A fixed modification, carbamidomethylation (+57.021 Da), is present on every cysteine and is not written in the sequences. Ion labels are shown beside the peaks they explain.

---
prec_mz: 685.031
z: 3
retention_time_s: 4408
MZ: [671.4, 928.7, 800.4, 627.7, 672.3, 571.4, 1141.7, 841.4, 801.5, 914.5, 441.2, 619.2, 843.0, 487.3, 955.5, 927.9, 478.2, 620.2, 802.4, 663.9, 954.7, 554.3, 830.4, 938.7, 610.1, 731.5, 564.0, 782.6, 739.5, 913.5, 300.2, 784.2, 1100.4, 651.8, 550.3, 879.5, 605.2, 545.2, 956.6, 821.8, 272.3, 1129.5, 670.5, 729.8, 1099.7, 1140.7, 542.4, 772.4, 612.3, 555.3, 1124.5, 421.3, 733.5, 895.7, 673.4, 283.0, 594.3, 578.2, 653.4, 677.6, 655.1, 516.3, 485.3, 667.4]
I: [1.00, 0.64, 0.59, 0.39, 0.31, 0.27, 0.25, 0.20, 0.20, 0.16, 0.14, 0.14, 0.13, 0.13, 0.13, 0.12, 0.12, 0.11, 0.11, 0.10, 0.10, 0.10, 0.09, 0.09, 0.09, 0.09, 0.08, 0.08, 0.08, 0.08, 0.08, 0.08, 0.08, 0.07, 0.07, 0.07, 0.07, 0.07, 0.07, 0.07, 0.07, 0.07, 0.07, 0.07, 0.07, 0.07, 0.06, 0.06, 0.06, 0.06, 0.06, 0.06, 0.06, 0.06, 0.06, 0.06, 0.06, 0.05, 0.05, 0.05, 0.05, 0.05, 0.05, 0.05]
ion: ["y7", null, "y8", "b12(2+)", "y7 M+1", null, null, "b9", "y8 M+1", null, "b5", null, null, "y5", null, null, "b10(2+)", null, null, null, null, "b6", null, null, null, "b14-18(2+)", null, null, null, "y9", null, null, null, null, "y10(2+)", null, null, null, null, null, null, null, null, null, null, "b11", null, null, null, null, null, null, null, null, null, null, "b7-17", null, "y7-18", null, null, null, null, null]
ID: IAAGQLGMVLWLEPSPAGDK (high, 90%)
Theoretical neutral mass: 2052.0714 Da; Explained intensity: 43%; Residues the ladder does not order: I1-Q5, G7-V9, P14-S15, P16-K20

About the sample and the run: The sample was obtained from Cutibacterium granulosum DSM 20700. The enzyme used for digestion was trypsin. Fragmentation was carried out by CID, with Orbitrap Fusion Lumos as the instrument. Fragment masses are of low resolution, good to about 0.5 m/z.